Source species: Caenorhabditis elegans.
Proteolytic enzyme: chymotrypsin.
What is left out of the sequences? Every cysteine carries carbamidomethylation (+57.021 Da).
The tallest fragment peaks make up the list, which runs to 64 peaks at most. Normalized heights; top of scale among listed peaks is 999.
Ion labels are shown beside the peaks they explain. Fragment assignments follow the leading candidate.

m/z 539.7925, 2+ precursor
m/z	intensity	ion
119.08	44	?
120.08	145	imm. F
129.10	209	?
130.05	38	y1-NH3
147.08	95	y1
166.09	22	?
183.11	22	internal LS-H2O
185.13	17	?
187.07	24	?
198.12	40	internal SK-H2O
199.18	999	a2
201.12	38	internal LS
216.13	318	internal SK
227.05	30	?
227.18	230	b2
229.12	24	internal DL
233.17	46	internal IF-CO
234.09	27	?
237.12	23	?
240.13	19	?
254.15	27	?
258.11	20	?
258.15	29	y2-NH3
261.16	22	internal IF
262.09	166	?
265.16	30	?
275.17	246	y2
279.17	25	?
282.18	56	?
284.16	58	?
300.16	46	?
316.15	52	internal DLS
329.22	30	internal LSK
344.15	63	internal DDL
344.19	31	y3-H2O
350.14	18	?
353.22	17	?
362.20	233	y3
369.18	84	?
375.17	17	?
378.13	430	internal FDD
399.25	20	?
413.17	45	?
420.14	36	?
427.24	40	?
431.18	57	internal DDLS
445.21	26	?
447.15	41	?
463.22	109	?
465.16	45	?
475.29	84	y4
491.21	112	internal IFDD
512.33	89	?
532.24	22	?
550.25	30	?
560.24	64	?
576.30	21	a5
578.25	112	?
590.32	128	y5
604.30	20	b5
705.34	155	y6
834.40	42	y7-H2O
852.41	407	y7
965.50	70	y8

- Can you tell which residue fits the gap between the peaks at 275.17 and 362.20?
  The spacing comes out at 87.03. That corresponds to serine (S), residue mass 87.03.

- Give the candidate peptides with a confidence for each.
  IIFDDLSKQ, almost certain, 99%

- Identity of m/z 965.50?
  Peak at m/z 965.50, assigned y8: the last 8 residues (IFDDLSKQ), charge 1+.